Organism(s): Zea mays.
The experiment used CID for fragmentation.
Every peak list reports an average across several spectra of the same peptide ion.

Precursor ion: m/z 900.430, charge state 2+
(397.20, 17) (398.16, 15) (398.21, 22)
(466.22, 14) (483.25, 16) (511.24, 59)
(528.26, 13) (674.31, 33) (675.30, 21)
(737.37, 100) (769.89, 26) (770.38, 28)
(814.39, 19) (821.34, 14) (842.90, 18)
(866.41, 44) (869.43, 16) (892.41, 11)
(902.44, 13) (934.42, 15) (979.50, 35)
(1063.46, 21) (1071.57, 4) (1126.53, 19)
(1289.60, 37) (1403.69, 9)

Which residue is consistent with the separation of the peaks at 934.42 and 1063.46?
Taking the difference yields 129.04, in agreement with glutamate (E), residue mass 129.04.

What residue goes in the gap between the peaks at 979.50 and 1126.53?
The two peaks differ by 147.03; this matches methionine (M) with oxidation, residue mass 147.04.

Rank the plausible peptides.
DGPQLYM[+15.9949]IEPSGVSYK
Reliability: 0.99
Could also be: nothing close

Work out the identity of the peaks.
737.37 → y7
511.24 → b5
866.41 → y8
1289.60 → y11
979.50 → y9
674.31 → b6
1063.46 → b9
675.30 → b6 isotope
1126.53 → y10
814.39 → y14++
842.90 → y15++
397.20 → y3
483.25 → a5
934.42 → b8
398.16 → b4
821.34 → b7

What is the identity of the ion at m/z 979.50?
m/z: 979.50 | Ion: y9 | Description: the last 9 residues (IEPSGVSYK), charge 1+

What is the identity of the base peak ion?
Identity of m/z 737.37: y7 - the last 7 residues (PSGVSYK), charge 1+.